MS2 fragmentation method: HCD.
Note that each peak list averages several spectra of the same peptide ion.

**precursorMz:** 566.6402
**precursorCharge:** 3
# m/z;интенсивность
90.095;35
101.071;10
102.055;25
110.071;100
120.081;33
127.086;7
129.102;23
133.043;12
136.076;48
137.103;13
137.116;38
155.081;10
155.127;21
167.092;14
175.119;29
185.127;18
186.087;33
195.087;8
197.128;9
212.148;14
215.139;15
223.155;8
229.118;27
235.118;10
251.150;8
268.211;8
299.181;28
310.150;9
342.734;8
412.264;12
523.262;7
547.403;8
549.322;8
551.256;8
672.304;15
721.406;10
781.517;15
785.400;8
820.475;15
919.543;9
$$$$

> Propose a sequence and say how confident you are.
VELENGHVVTAHISGK[Label:13C(6)15N(2)] (confidence 99%)

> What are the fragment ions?
110.071: H immonium | 137.116: y1-H2O | 299.181: y3 | 229.118: b2 | 102.055: E immonium | 155.127: y1 | 820.475: y8 | 212.148: y2 | 412.264: y4 | 721.406: y7 | 310.150: internal TAH | 919.543: y9 | 549.322: y5

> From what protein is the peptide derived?
Translation initiation factor IF-1 (infA, P69222), residues 24 to 39.